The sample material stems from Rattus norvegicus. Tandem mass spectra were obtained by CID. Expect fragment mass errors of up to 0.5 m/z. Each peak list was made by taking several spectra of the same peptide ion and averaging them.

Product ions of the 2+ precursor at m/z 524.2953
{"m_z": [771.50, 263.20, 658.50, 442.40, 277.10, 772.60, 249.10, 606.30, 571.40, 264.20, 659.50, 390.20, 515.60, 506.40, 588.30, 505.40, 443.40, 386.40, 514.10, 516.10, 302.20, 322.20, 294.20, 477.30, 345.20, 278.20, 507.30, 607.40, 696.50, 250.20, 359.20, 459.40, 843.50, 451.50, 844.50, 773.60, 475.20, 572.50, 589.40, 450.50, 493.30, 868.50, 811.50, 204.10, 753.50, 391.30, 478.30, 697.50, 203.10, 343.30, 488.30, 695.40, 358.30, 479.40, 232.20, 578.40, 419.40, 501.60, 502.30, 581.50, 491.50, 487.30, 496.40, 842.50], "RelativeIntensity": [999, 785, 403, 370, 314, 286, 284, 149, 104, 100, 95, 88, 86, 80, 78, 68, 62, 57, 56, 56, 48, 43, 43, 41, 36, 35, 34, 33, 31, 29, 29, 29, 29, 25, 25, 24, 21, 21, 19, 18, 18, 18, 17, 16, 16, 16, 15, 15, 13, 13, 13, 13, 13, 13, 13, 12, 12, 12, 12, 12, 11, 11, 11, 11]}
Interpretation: YIISEPLGR
Assignment confidence: 0.99
PTMs: none | Calculated mass: 1046.5760 Da | From protein: Deoxyribonuclease-1 (Dnase1, P21704) | Position in protein: 87-95 | Species: Rattus norvegicus | Order taken from the database: Y1-I2, L7-R9
Peak identities: 771.50 = y7, 658.50 = y6, 442.40 = y4, 277.10 = b2, 772.60 = y7+i, 249.10 = a2, 606.30 = b5, 571.40 = y5, 659.50 = y6+i, 390.20 = b3, 515.60 = prec-18^2, 588.30 = b5-18, 443.40 = y4+i, 386.40 = y7^2, 477.30 = b4, 345.20 = y3, 607.40 = b5+i, 459.40 = b4-18, 572.50 = y5+i, 589.40 = b5-18+i, 391.30 = b3+i, 478.30 = b4+i